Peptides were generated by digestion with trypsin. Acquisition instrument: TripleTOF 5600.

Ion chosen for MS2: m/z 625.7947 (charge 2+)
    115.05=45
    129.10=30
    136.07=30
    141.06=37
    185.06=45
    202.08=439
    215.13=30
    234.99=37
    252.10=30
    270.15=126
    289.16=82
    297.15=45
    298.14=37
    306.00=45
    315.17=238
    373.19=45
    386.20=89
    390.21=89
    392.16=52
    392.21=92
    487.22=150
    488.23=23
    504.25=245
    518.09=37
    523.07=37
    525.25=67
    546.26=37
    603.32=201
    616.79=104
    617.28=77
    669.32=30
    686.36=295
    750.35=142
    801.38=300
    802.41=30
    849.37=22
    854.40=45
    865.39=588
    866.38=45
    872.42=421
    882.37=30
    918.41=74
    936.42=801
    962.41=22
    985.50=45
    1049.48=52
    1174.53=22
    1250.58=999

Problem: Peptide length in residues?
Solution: 12 residues in total.

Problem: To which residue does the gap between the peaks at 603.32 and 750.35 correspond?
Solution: The residue matching the gap of 147.03 is methionine (M) with oxidation, residue mass 147.04.

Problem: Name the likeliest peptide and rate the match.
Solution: SNIADM(ox)VNTGGR
Match probability: 99%

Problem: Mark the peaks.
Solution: b2-NH3 185.06, b2 202.08, y3 289.16, b3-H2O 297.15, b3-NH3 298.14, b3 315.17, y4-NH3 373.19, b4 386.20, y4 390.21, y5-NH3 487.22, y5 504.25, y10^2+ 525.25, y6 603.32, prec-H2O^2+ 616.79, prec-NH3^2+ 617.28, y7-CH4SO 686.36, y7 750.35, y8-CH4SO 801.38, y8 865.39, y9-CH4SO 872.42, y9-H2O 918.41, y9 936.42, b9 962.41, y10-CH4SO 985.50, prec 1250.58

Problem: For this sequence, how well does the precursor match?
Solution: Since the calculated m/z is 625.7933, the error works out to +2.2 ppm.